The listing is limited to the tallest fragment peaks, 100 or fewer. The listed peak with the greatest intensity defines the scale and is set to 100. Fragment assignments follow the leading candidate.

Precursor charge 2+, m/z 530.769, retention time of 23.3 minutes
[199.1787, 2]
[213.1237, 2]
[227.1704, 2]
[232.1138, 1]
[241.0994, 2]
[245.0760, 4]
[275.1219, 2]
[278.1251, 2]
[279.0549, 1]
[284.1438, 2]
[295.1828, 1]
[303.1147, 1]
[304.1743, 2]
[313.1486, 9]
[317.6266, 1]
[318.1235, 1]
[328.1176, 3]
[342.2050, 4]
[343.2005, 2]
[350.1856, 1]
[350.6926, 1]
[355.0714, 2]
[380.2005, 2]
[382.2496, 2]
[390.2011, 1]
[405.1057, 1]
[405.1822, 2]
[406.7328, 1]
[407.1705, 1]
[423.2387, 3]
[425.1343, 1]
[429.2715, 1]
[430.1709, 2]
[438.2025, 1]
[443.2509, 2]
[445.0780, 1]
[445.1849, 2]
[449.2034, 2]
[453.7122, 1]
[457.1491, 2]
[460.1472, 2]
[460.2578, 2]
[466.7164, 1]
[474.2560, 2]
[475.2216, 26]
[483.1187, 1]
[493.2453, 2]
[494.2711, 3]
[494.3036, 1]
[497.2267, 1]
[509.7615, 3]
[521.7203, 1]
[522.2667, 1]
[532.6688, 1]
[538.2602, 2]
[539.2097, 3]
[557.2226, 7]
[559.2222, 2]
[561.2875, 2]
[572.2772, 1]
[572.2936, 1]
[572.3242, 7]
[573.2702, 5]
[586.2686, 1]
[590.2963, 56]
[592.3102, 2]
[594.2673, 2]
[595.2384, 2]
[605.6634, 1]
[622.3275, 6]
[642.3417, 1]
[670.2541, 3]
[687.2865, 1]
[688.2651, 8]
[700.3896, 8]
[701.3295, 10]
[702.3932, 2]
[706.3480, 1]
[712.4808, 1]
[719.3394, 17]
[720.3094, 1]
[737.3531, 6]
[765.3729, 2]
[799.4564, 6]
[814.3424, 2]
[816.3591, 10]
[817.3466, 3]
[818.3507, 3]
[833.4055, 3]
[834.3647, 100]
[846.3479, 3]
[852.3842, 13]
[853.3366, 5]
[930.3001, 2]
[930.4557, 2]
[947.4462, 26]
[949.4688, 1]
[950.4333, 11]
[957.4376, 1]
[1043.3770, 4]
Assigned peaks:
| m/z | ion |
|---|---|
| 199.18 | a2 |
| 245.08 | int. DE |
| 313.15 | int. PNT |
| 342.21 | b3 |
| 493.25 | y4 |
| 572.29 | y5-H2O |
| 573.27 | y5-NH3 |
| 590.30 | y5 |
| 701.33 | y6-H2O |
| 719.34 | y6 |
| 765.37 | b7-H2O |
| 816.36 | y7-H2O |
| 817.35 | y7-NH3 |
| 818.35 | y7-NH3 isotope |
| 834.36 | y7 |
| 947.45 | y8 |
Assignment: LIDEPNTMK
Conf.: 99%
Other contenders: none close
PTMs: none | Species: Caulobacter vibrioides | Residues whose order the peaks leave open: N6-K9

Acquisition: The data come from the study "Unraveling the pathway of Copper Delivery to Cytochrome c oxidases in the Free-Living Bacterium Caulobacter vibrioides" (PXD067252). The biological source of the sample is Caulobacter vibrioides NA1000. Experimental condition: strain: NA1000; material: whole cells. The protease here was trypsin. The mass spectrometer used for acquisition was timsTOF Pro.